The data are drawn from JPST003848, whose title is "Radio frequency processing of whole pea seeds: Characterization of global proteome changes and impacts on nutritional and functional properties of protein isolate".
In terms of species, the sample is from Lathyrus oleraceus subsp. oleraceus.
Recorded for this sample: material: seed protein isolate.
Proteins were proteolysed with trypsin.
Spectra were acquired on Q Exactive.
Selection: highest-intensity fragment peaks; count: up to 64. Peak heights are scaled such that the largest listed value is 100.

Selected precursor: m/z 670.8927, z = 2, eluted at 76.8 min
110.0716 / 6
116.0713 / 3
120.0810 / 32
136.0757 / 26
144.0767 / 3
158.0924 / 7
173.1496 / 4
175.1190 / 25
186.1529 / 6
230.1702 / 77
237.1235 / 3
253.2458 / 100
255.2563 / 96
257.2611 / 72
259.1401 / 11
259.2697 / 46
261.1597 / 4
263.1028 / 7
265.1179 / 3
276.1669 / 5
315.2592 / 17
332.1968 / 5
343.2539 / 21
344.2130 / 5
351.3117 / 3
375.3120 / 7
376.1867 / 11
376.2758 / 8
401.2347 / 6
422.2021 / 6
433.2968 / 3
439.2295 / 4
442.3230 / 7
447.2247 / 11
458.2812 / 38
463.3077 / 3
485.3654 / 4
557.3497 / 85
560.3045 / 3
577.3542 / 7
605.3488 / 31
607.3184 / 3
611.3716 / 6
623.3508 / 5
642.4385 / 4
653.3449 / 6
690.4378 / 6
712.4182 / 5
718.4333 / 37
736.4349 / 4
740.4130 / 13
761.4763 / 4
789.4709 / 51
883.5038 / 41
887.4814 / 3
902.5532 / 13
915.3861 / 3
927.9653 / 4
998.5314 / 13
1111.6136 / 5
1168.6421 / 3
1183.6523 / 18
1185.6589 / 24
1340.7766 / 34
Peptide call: [TMT6plex]-IDFLALYTR
Confidence: firm, 99%
Could also be: n/a
Chemical formula: C61[13C]4H102N13[15N]O16
Calculated monoisotopic mass: 1339.7703 Da
Mass error: +0.4 ppm
Intensity explained: 48%
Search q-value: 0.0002
Source protein: Pyruvate kinase (KIW84_064783, A0A9D5A6L6)
Protein positions: 221-229
Taxon: Pisum sativum
Order taken from the database: none
What each peak is:
m/z 120.08: imm. F
m/z 136.08: imm. Y
m/z 158.09: y1-17
m/z 175.12: y1
m/z 230.17: intact tag
m/z 259.14: y2-17
m/z 276.17: y2
m/z 315.26: a1
m/z 332.20: int(FLA)
m/z 343.25: b1
m/z 376.19: int(DFL)
m/z 422.20: y3-17
m/z 439.23: y3
m/z 447.22: int(DFLA)
m/z 458.28: b2
m/z 577.35: a3
m/z 605.35: b3
m/z 623.35: y5
m/z 690.44: a4
m/z 718.43: b4
m/z 736.43: y6
m/z 761.48: a5
m/z 789.47: b5
m/z 883.50: y7
m/z 902.55: b6
m/z 998.53: y8
m/z 1340.78: prec